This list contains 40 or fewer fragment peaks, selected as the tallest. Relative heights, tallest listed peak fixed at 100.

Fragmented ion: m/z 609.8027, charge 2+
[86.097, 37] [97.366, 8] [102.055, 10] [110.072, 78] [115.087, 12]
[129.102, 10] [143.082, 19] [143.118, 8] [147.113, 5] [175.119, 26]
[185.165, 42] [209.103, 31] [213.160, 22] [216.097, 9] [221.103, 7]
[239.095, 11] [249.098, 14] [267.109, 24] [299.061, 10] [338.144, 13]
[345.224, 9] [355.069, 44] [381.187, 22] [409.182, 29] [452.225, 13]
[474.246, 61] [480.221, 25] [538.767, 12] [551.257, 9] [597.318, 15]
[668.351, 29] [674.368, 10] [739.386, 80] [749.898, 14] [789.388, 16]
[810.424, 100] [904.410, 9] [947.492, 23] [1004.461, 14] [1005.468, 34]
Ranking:
  AAEHAAAFGFAR	0.99
Calculated monoisotopic mass: 1217.5942 Da; Intensity explained: 67%; Source protein: Oxidoreductase domain protein (Pden_1680, A1B2N3)
What each peak is: 102.055 (Imm-E), 110.072 (Imm-H), 115.087 (a(2)), 143.082 (b(2)), 175.119 (y(1)), 209.103 (HA internal), 249.098 (EH-H2O internal), 267.109 (EH internal), 338.144 (AEH internal), 381.187 (a(4)), 409.182 (b(4)), 452.225 (a(5)), 474.246 (y(9) 2+), 480.221 (b(5)), 538.767 (y(10) 2+), 551.257 (b(6)), 597.318 (y(5)), 668.351 (y(6)), 739.386 (y(7)), 810.424 (y(8)), 947.492 (y(9))

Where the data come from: The sample derives from Paracoccus denitrificans SD1. The study asks which enzymes let Paracoccus denitrificans grow on the PET monomer ethylene glycol. Label-free whole-cell proteomics compared cells grown on ethylene glycol with cells grown on glyoxylate, and also profiled laboratory-evolved strains grown on ethylene glycol. Cell pellets lysed in detergent with heat and sonication, reduced (TCEP), alkylated (iodoacetamide), SP3 cleanup and tryptic digest, C18 desalting; nanoLC C18 reversed-phase, Orbitrap, data-independent acquisition. Sample details: material: cells. Digested with trypsin. MS instrument: Orbitrap Exploris 480 | fragmentation: HCD.